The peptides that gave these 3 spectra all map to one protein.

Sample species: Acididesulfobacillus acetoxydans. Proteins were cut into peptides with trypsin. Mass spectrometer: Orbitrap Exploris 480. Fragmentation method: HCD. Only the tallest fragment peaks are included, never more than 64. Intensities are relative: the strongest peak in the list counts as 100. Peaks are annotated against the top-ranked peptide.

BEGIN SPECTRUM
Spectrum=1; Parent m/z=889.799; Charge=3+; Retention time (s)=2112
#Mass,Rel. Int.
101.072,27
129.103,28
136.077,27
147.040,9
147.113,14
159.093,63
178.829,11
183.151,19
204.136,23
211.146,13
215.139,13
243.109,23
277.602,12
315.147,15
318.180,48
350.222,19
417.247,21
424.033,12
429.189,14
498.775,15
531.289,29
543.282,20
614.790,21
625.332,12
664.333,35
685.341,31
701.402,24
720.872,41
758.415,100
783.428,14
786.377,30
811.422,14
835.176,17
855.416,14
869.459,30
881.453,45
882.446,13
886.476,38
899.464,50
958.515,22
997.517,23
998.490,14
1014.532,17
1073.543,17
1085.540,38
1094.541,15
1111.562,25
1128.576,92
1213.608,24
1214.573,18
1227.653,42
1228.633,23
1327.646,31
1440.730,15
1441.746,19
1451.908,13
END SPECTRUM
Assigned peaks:
- 101.07: immonium Q
- 129.10: y1-H2O
- 136.08: immonium Y
- 147.11: y1
- 159.09: immonium W
- 204.14: y2
- 215.14: int(TL)
- 243.11: int(QN)
- 315.15: int(WQ)
- 318.18: y3
- 350.22: b3
- 417.25: y4
- 429.19: int(WQN)
- 531.29: y5
- 543.28: b9(2+)
- 664.33: b11(2+)
- 685.34: b6
- 701.40: y7
- 720.87: b12(2+)
- 758.42: y8
- 786.38: b7
- 869.46: y9-NH3
- 881.45: b8-H2O
- 882.45: b15-H2O(2+)
- 886.48: y9
- 899.46: b8
- 997.52: y10-NH3
- 1014.53: y10
- 1073.54: y19(2+)
- 1085.54: b9
- 1111.56: y11-NH3
- 1128.58: y11
- 1213.61: b10
- 1227.65: y12
- 1327.65: b11
- 1440.73: b12
Call: LVHDGYTLWQNLVNQQGGLNVNGK [very high]

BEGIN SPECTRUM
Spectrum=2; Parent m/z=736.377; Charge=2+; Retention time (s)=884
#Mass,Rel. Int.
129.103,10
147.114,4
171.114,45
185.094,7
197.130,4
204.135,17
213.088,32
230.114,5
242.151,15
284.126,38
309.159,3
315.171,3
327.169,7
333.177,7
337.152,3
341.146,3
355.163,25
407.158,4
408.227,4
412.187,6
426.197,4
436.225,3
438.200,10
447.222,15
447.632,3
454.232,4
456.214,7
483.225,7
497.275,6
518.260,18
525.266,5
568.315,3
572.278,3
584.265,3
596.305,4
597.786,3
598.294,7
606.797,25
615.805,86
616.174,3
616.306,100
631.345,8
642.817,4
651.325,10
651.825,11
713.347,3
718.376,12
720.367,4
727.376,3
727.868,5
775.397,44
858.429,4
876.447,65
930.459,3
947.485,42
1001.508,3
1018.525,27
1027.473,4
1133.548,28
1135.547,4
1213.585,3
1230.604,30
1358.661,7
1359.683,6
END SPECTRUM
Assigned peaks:
- 129.10: y1-H2O
- 147.11: y1
- 171.11: b2
- 185.09: int(PD-CO)
- 204.14: y2
- 213.09: int(PD)
- 230.11: int(ATG)
- 242.15: b3
- 284.13: int(APD)
- 315.17: y3-H2O
- 333.18: y3
- 341.15: int(GAPD)
- 355.16: int(APDA)
- 436.23: b5-H2O
- 447.22: y4
- 454.23: b5
- 456.21: int(PDAAT)
- 497.28: a6
- 518.26: y5
- 525.27: b6
- 568.32: a7
- 596.31: b7
- 606.80: y13-H2O(2+)
- 615.81: y13(2+)
- 616.31: y13(2+) iso1
- 631.35: y6
- 651.33: y14(2+)
- 651.83: y14(2+) iso1
- 718.38: y7
- 727.38: parent-H2O(2+)
- 727.87: parent-NH3(2+)
- 775.40: y8
- 858.43: y9-H2O
- 876.45: y9
- 930.46: y10-NH3
- 947.49: y10
- 1018.53: y11
- 1133.55: y12
- 1213.59: y13-NH3
- 1230.60: y13
- 1358.66: y15
Call: IGAPDAATGSLANEGK [very high]

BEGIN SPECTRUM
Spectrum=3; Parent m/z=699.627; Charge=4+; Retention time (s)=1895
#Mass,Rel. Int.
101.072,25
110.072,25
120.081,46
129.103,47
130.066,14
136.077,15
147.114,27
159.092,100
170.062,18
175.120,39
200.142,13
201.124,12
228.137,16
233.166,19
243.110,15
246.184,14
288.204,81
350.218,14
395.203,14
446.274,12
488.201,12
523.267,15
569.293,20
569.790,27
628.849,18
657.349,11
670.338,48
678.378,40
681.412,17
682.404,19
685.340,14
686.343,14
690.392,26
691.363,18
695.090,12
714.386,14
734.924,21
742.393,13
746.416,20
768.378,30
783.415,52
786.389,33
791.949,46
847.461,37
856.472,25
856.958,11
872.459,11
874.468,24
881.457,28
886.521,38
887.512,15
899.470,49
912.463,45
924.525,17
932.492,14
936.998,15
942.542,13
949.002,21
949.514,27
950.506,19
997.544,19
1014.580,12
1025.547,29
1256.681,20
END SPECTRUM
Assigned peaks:
- 101.07: immonium Q
- 110.07: immonium H
- 129.10: y1-H2O
- 136.08: immonium Y
- 147.11: y1
- 159.09: immonium W
- 200.14: int(NL-CO)
- 228.14: int(NL)
- 243.11: int(QN)
- 350.22: b3
- 446.27: y4
- 628.85: y12(2+)
- 678.38: y13(2+)
- 685.34: b6
- 734.92: y14(2+)
- 768.38: b7-H2O
- 783.42: y15-NH3(2+)
- 786.39: b7
- 791.95: y15(2+)
- 847.46: y16-NH3(2+)
- 881.46: b8-H2O
- 886.52: y9
- 899.47: b8
- 949.00: y17(2+)
- 997.54: y10-NH3
- 1014.58: y10
- 1256.68: y12
Call: LVHDGYTLWQNLVNQQGGLNVNGKK [very high]
Looks chimeric with: DDGSLEIFQGYR (2+, m/z 700.33): y1 175.12, b5 488.20, y4 523.27, y5 670.34, y7 912.46, y8 1025.55

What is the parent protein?
Leu/Ile/Val-binding protein homolog 5 (DEACI_1848, A0A8S0Y2U3).

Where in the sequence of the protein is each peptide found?
IGAPDAATGSLANEGK (46-61), LVHDGYTLWQNLVNQQGGLNVNGK (62-85), LVHDGYTLWQNLVNQQGGLNVNGKK (62-86).

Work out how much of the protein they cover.
They account for 41 of the protein's 417 residues (10%).